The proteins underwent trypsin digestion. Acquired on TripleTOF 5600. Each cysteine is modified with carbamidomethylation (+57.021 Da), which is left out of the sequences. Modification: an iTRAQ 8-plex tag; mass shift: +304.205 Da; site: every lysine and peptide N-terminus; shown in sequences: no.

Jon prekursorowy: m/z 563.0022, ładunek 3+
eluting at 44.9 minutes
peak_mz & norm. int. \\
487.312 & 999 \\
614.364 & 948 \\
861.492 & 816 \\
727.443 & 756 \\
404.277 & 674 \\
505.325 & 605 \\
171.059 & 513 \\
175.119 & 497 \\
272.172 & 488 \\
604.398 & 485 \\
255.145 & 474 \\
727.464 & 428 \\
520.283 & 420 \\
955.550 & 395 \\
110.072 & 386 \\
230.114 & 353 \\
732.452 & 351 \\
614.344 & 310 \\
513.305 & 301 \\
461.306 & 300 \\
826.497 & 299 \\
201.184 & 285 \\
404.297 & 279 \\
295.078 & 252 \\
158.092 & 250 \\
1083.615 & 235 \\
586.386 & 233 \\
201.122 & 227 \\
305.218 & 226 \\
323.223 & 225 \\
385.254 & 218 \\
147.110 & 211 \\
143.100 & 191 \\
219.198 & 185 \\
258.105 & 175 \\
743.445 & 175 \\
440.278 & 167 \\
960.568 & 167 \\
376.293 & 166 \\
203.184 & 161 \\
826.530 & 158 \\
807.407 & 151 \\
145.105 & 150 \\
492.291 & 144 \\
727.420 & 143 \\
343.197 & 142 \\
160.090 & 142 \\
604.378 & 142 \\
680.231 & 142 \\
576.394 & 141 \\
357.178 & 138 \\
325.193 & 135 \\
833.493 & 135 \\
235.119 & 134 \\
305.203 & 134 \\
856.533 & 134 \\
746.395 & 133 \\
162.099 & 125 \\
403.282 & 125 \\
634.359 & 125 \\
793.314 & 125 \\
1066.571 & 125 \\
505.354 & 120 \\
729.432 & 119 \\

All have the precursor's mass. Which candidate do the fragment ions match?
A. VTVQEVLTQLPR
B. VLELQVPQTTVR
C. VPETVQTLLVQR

VTVQEVLTQLPR, option A. Number of matched b and y ions: 15 for A, 2 for B and 2 for C.

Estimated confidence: confident
Matched peaks:
487.31 b2-H2O
614.36 y5
861.49 b5
727.44 y6
404.28 b1
505.33 b2
175.12 y1
272.17 y2
604.40 b3
255.15 y2-NH3
955.55 y8
230.11 internal TQ
732.45 b4
513.31 y4
158.09 y1-NH3
1083.62 y9
586.39 b3-H2O
201.12 internal TV
385.25 y3
960.57 b6
376.29 a1
826.53 y7
343.20 internal LTQ
576.39 a3
357.18 internal VQE
1066.57 y9-NH3